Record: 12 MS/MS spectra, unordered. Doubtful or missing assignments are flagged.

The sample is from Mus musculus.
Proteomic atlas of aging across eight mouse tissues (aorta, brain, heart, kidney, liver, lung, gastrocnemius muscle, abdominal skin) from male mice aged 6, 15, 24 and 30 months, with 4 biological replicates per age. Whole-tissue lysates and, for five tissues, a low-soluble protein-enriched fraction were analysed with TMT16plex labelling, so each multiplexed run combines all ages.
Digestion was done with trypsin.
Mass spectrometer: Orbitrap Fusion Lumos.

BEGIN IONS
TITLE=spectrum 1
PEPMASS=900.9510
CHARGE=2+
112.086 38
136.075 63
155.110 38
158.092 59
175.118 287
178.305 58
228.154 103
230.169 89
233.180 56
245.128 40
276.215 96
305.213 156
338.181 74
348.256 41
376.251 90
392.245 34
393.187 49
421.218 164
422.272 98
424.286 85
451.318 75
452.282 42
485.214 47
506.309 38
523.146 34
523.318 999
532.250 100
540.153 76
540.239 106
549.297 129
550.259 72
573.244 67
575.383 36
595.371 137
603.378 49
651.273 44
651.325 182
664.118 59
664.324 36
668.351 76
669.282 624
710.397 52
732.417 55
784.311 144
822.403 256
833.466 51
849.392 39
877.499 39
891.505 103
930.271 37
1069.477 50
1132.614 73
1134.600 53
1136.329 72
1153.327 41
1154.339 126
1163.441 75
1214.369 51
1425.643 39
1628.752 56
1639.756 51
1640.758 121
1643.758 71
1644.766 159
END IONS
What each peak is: 175.12: y1 +R, 540.24: y4 +YSD, 669.28: y5 +E, 784.31: y6 +N[+0.9840], 1069.48: y9 +TIA, 1425.64: y13, 376.25: b1 +[+304.2071]-A, 603.38: b4 +GGI, 732.42: b5 +E, 833.47: b6 +T, 1132.61: b9 +IAN[+0.9840], 158.09: y1-17, 651.27: y5-18, 348.26: a1, 575.38: a4, 112.09: R-17 immonium, 136.08: Y immonium, 305.21: whole tag
Possible sequences:
- [+304.2071]-AGGIETIAN[+0.9840]EYSDR 99%
Chemical formula: C70[13C]7H122N18[15N]2O29; Backbone bonds with an ion: 8 of 13; Residues the ladder does not order: G2-I4, I7-A8, Y11-D13

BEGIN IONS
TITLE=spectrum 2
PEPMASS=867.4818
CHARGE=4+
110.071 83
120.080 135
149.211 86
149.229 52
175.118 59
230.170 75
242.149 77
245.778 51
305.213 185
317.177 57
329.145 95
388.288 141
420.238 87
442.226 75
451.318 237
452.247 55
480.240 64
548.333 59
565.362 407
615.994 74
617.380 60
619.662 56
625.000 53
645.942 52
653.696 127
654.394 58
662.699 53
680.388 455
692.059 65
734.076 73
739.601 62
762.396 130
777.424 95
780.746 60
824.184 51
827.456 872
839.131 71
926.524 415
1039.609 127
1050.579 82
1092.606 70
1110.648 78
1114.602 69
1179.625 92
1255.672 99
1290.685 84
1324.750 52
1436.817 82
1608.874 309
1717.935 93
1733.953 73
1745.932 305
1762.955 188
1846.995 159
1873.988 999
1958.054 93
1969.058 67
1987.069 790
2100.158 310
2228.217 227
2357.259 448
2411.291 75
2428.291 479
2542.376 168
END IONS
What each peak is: 451.32: y1 +K[+304.2071], 565.36: y2 +N, 680.39: y3 +D, 827.46: y4 +F, 926.52: y5 +V, 1039.61: y6 +L, 1110.65: y7 +A, 420.24: b1 +[+304.2071]-N[+0.9840], 762.40: b4 +NID, 654.39: b6^2 +K[+304.2071]L, 1436.82: b7 +E, 1608.87: b9 +GD, 1745.93: b10 +H, 1873.99: b11 +Q, 1987.07: b12 +L, 2100.16: b13 +I, 1050.58: b13^2, 2228.22: b14 +Q, 1114.60: b14^2, 2357.26: b15 +E, 2428.29: b16 +A, 548.33: y2-17, 1969.06: b12-18, 2411.29: b16-17, 1717.94: a10, 1733.95: p^2, 242.15: internal QL, 329.15: internal QEA, 442.23: internal IQEA, 110.07: H immonium, 120.08: F immonium, 305.21: whole tag
Possible sequences:
- [+304.2071]-N[+0.9840]NIDK[+304.2071]LEGDHQLIQEALVFDNK[+304.2071] 95%
- [+304.2071]-NN[+0.9840]IDK[+304.2071]LEGDHQLIQEALVFDNK[+304.2071] 5%
The fragments leave the site open.
Chemical formula: C135[13C]21H251N33[15N]6O48; Backbone bonds with an ion: 17 of 21; Residues the ladder does not order: N2-D4, K5-L6, G8-D9

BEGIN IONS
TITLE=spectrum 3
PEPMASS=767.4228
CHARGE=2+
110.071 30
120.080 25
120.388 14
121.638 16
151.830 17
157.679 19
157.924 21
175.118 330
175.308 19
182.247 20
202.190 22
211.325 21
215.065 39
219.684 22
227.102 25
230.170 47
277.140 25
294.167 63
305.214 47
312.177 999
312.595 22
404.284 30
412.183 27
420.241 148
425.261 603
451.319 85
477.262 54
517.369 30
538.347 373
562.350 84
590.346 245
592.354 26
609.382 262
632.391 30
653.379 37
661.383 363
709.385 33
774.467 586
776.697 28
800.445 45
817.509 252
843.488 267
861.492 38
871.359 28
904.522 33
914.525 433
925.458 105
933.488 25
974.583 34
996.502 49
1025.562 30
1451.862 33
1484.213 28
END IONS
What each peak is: 175.12: y1 +R, 312.18: y2 +H, 425.26: y3 +I, 538.35: y4 +L, 609.38: y5 +A, 420.24: b1 +[+304.2071]-D, 477.26: b2 +G, 590.35: b3 +L, 661.38: b4 +A, 774.47: b5 +L, 294.17: y2-18, 592.35: y5-17, 562.35: a3, 110.07: H immonium, 305.21: whole tag
Possible sequences:
- [+304.2071]-DGLALC[+45.9877]ALIHR selected as M+2 90%

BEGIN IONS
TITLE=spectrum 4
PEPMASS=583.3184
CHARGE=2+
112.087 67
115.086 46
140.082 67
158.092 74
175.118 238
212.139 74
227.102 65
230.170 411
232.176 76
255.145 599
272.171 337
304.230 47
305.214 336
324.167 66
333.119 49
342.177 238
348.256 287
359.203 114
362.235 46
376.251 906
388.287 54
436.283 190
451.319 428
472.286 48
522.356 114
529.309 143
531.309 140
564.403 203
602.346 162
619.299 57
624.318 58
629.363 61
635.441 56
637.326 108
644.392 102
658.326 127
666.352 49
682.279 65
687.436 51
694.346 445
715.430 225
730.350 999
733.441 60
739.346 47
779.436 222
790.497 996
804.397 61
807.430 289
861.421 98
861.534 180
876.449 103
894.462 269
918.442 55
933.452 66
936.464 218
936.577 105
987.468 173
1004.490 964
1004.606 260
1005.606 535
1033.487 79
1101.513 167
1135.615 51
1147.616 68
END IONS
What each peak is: 175.12: y1 +R, 272.17: y2 +P, 359.20: y3 +S, 472.29: y4 +I, 529.31: y5 +G, 804.40: y7 +GW[+31.9898], 362.24: b1 +[+304.2071]-G, 637.33: b3 +GW[+31.9898], 694.35: b4 +G, 807.43: b5 +I, 894.46: b6 +S, 158.09: y1-17, 255.15: y2-17, 342.18: y3-17, 730.35: y6-17, 876.45: b6-18, 666.35: a4, 779.44: a5, 333.12: internal GW[+31.9898]G, 112.09: R-17 immonium, 305.21: whole tag
Possible sequences:
- [+304.2071]-GGW[+31.9898]GISPR 90%
Chemical formula: C45[13C]7H81N13[15N]2O15; Backbone bonds with an ion: 6 of 7; Residues the ladder does not order: G2-W3

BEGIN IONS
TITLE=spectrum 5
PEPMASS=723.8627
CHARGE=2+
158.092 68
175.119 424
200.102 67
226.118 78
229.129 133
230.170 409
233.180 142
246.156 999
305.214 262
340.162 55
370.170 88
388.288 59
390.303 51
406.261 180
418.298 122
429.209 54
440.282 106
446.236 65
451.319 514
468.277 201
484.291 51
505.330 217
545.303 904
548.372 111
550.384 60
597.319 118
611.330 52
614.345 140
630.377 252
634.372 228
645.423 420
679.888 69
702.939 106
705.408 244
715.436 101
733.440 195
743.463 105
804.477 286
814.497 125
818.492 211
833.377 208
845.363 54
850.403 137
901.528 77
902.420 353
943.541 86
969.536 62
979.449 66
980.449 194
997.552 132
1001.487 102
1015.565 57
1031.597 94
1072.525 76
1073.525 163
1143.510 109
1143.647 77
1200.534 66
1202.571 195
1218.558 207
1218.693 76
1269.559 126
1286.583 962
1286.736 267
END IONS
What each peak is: 175.12: y1 +R, 246.16: y2 +A, 446.24: y4 +AE, 545.30: y5 +V, 850.40: y7 +W[+3.9949]D, 979.45: y8 +E, 468.28: b1 +[+304.2071]-Y, 597.32: b2 +E, 902.42: b4 +W[+3.9949]D, 1001.49: b5 +V, 1072.53: b6 +A, 158.09: y1-17, 229.13: y2-17, 429.21: y4-17, 833.38: y7-17, 440.28: a1, 305.21: whole tag
Possible sequences:
- [+304.2071]-YEW[+3.9949]DVAEAR 90%
Chemical formula: C58[13C]7H96N14[15N]2O21; Backbone bonds with an ion: 7 of 8; Residues the ladder does not order: W3-D4

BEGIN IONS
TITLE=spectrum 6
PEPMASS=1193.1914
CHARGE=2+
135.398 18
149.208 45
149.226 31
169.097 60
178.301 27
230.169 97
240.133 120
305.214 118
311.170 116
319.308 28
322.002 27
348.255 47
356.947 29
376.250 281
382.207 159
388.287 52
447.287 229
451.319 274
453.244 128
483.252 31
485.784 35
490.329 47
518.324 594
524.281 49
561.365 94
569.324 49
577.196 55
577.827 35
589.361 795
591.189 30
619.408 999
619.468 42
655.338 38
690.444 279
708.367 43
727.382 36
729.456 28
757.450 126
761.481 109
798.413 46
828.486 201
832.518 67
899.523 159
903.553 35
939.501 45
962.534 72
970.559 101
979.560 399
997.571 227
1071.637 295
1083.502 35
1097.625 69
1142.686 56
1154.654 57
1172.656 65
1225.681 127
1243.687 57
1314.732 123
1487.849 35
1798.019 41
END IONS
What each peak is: 451.32: y1 +K[+304.2071], 619.41: y3 +PA, 690.44: y4 +A, 761.48: y5 +A, 832.52: y6 +A, 903.55: y7 +A, 1071.64: y9 +PA, 1142.69: y10 +A, 376.25: b1 +[+304.2071]-A, 447.29: b2 +A, 518.32: b3 +A, 589.36: b4 +A, 757.45: b6 +PA, 828.49: b7 +A, 899.52: b8 +A, 970.56: b9 +A, 1172.66: b11 +TT, 1243.69: b12 +A, 1314.73: b13 +A, 1154.65: b11-18, 1225.68: b12-18, 348.26: a1, 490.33: a3, 561.37: a4, 729.46: a6, 169.10: internal AP, 240.13: internal AAP, 311.17: internal AAAP, 382.21: internal PAAAA, 453.24: internal PAAAAA, 483.25: internal PAAAAT, 305.21: whole tag
Possible sequences:
- [+304.2071]-AAAAPAAAATTAAPAAAAAPAK[+304.2071] 99%
Chemical formula: C93[13C]14H179N25[15N]4O31; Backbone bonds with an ion: 17 of 21; Residues the ladder does not order: P5-A6, P14-A15, P20-A21

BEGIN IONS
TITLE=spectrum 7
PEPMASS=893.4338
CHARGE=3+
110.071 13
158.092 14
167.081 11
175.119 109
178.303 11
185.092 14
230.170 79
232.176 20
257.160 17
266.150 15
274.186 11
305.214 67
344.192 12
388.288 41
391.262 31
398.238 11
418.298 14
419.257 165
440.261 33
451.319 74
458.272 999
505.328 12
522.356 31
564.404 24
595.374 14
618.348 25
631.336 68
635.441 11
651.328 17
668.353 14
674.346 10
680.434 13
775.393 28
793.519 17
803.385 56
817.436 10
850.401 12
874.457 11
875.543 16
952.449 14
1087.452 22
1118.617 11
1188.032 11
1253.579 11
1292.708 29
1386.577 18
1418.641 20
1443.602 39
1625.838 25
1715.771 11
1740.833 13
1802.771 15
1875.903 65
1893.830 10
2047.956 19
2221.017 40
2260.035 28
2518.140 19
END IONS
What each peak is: 175.12: y1 +R, 274.19: y2 +V, 458.27: y4 +PS, 674.35: y6 +TD, 775.39: y7 +T, 1087.45: y9 +C[+45.9877]Y, 1386.58: y11 +PW[+15.9949], 1443.60: y12 +G, 1875.90: y13 +K[+304.2071], 2047.96: y15 +GD, 2260.04: y17 +PD, 419.26: b1 +[+304.2071]-N, 631.34: b3 +PD, 803.39: b5 +GD, 618.35: b6^2 +K[+304.2071], 1292.71: b7 +G, 1740.83: b10 +PW[+15.9949]C[+45.9877], 952.45: b11^2 +Y, 2221.02: b14 +TTD, 158.09: y1-17, 257.16: y2-17, 344.19: y3-17, 440.26: y4-18, 391.26: a1, 167.08: internal PS-18, 185.09: internal PS, 817.44: internal PDGDK[+304.2071], 874.46: internal PDGDK[+304.2071]G, 305.21: whole tag
Possible sequences:
- [+304.2071]-NPDGDK[+304.2071]GPW[+15.9949]C[+45.9877]YTTDPSVR 25%
- [+304.2071]-NPDGDK[+304.2071]GP[+15.9949]WC[+45.9877]YTTDPSVR 15%
- another sequence or form 60%
The fragments leave the site open.

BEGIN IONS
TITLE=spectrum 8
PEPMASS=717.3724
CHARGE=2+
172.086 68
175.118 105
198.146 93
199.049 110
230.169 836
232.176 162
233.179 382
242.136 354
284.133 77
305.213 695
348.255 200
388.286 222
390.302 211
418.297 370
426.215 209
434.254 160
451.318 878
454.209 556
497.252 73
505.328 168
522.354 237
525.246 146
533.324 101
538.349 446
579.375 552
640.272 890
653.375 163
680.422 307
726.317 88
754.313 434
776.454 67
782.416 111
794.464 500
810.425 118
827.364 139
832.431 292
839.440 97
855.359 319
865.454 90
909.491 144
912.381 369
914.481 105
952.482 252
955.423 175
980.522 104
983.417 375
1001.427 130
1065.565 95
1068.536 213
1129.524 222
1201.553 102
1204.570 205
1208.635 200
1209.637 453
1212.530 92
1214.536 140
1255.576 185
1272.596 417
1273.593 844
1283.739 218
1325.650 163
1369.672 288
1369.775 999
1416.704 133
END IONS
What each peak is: 451.32: y1 +K[+304.2071], 522.35: y2 +A, 579.38: y3 +G, 680.42: y4 +T, 794.46: y5 +N, 909.49: y6 +D, 980.52: y7 +A, 454.21: b1 +[+304.2071]-C[+45.9877], 525.25: b2 +A, 640.27: b3 +D, 754.31: b4 +N, 855.36: b5 +T, 912.38: b6 +G, 983.42: b7 +A, 505.33: y2-17, 776.45: y5-18, 426.22: a1, 497.25: a2, 726.32: a4, 827.36: a5, 955.42: a7, 305.21: whole tag
Possible sequences:
- [+304.2071]-C[+45.9877]ADNTGAK[+304.2071] 90%

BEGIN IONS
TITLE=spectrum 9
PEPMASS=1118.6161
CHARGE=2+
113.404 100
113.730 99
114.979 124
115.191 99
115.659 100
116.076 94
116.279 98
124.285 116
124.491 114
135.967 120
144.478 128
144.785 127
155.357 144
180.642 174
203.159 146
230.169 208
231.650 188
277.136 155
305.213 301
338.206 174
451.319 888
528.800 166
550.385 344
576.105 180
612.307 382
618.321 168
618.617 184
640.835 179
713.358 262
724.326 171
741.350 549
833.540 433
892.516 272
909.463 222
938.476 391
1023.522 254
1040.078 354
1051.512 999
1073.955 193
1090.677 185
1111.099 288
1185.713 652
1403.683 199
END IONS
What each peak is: 451.32: y1 +K[+304.2071], 550.39: y2 +V, 833.54: y5 +PSV, 1185.71: y9, 612.31: b2 +[+304.2071]-C[+47.9847]R, 741.35: b3 +E, 1051.51: b6 +PVN, 1403.68: b10, 724.33: b3-17, 713.36: a3, 1023.52: a6, 305.21: whole tag
Possible sequences:
- [+304.2071]-C[+47.9847]REPVNPPSAPSVVK[+304.2071] 40%
- another sequence or form 60%

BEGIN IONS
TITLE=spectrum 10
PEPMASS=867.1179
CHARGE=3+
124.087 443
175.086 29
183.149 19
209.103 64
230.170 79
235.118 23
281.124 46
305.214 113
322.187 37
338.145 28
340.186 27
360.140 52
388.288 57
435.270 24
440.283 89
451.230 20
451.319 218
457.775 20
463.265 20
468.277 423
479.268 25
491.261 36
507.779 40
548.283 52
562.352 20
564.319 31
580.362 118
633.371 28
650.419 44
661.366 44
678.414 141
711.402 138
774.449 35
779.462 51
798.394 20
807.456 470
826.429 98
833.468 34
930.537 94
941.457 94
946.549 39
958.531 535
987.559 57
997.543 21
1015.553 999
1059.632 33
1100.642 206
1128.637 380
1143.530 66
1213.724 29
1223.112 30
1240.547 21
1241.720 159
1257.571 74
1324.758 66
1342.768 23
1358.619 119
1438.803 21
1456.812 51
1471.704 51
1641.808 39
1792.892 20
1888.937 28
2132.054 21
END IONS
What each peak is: none
Possible sequences: unknown

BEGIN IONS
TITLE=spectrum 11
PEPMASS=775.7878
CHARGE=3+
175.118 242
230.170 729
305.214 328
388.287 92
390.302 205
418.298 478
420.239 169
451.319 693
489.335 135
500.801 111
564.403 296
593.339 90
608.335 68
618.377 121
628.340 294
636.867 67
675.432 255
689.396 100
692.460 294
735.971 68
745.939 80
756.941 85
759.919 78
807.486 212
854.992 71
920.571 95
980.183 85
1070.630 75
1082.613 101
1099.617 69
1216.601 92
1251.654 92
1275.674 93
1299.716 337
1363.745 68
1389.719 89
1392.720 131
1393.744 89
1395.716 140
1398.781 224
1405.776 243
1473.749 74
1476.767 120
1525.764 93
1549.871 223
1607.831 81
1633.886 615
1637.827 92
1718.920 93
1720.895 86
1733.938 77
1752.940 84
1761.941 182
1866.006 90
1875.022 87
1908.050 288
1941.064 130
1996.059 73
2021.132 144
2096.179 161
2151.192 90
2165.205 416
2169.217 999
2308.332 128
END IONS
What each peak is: 451.32: y1 +K[+304.2071], 564.40: y2 +L, 692.46: y3 +Q, 807.49: y4 +D, 920.57: y5 +I, 1275.67: y8 +D[-18.0106]EE, 1908.05: y11 +AEK[+304.2071], 418.30: b1 +[+304.2071]-I, 489.34: b2 +A, 618.38: b3 +E, 1405.78: b7, 1633.89: b9 +ID, 1761.94: b10 +Q, 1875.02: b11 +L, 675.43: y3-17, 390.30: a1, 305.21: whole tag
Possible sequences:
- [+304.2071]-IAEK[+304.2071]D[-18.0106]EEIDQLK[+304.2071] 30%
- [+304.2071]-IAEK[+304.2071]DE[-18.0106]EIDQLK[+304.2071] 30%
- [+304.2071]-IAEK[+304.2071]DEE[-18.0106]IDQLK[+304.2071] 30%
The fragments leave the site open.

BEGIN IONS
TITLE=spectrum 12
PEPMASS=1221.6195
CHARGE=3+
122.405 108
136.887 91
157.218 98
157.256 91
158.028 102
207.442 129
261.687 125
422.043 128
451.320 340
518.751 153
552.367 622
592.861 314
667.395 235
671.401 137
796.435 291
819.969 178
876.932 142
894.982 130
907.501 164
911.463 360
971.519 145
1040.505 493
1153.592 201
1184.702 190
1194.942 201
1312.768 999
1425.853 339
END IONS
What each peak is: 451.32: y1 +K[+304.2071], 552.37: y2 +T, 667.40: y3 +D, 796.44: y4 +E, 911.46: y5 +D, 1040.51: y6 +E, 1153.59: y7 +I, 1184.70: b6, 592.86: b6^2, 1312.77: b7 +Q, 1425.85: b8 +L, 894.98: b11^2 +M[+15.9949]ES
Possible sequences:
- [+304.2071]-K[+304.2071]SSSSVQLM[+15.9949]ESSESTNTTIEDEDTK[+304.2071] selected as M+1 90%
Chemical formula: C132[13C]21H256N32[15N]6O61S; Backbone bonds with an ion: 11 of 24; Residues the ladder does not order: K1-V6, M9-S11, S12-T18